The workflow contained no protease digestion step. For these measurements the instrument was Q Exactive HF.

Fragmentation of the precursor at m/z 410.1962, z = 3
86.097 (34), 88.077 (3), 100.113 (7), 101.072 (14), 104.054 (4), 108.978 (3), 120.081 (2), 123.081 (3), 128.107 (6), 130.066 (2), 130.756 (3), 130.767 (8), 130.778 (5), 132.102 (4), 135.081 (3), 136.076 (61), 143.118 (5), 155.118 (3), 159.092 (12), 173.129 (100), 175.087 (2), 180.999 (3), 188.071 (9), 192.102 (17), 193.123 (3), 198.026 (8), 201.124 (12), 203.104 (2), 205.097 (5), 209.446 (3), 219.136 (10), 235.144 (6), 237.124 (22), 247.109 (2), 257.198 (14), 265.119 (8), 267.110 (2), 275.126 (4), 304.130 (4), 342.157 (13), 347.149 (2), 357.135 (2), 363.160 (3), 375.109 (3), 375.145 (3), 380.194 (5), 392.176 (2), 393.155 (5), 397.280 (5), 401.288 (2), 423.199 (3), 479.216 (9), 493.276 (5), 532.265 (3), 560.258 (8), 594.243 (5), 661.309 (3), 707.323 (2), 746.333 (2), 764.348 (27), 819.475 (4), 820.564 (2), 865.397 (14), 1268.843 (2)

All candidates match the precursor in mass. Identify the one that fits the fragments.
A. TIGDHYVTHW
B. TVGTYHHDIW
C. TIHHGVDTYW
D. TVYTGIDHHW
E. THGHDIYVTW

(D)
b and y ions matched to peaks: 3 for A, 3 for B, 1 for C, 8 for D and 2 for E.

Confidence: 0.99
Assignments: y1 at 205.097, y2 at 342.157, y3 at 479.216, y4 at 594.243, y5 at 707.323, y6 at 764.348, y7 at 865.397, b2 at 201.124, y6-H2O at 746.333, a2 at 173.129, internal YT-CO at 237.124, internal YT-H2O at 247.109, internal YT at 265.119, internal HH at 275.126, internal GIDH at 423.199, immonium L/I at 86.097, immonium Y at 136.076, immonium W at 159.092